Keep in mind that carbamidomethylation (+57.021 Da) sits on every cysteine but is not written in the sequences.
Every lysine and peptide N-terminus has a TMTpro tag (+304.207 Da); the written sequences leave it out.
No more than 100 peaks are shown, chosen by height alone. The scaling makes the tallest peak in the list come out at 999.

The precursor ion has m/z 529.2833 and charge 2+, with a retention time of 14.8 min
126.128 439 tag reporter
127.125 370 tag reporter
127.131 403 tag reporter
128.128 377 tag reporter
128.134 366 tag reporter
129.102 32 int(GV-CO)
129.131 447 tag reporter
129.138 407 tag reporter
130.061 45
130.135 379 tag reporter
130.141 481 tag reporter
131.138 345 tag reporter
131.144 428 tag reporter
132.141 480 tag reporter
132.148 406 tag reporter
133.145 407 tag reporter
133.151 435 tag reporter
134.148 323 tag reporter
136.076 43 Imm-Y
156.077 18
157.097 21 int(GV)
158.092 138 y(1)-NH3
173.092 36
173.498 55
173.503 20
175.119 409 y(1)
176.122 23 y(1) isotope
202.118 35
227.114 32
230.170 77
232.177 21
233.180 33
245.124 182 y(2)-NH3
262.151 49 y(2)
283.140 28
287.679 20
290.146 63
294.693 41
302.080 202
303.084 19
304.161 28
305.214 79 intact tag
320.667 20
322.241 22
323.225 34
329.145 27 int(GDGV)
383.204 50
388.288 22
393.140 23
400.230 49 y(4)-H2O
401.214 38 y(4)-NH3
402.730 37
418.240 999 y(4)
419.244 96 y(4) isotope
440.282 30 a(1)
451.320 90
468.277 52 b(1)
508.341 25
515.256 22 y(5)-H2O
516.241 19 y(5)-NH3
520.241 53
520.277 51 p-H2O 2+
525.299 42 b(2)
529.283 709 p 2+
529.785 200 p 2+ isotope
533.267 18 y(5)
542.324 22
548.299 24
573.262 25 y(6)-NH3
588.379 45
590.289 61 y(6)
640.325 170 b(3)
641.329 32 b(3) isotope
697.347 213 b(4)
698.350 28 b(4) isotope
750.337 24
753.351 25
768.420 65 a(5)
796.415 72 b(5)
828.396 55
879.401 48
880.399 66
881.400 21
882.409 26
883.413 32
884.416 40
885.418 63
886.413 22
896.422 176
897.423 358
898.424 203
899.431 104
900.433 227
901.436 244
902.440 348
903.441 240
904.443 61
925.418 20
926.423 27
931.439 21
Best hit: YGDGVSR (prob. 99%)
Modifications: only the fixed ones
Formula: C39[13C]7H73N11[15N]2O15
Calculated monoisotopic mass: 1056.5525 Da
Precursor error: -0.4 ppm
Intensity explained: 74%
Backbone bonds with an ion: 6 of 6
Organism: Rattus norvegicus
Neutral mass: 1056.552 Da
Stretches of unproven order: none

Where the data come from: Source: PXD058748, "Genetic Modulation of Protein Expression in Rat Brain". The sample is from Rattus norvegicus. Experimental condition: material: whole brain. The enzyme used for digestion was trypsin. Fragmentation: HCD; instrument: Orbitrap Fusion.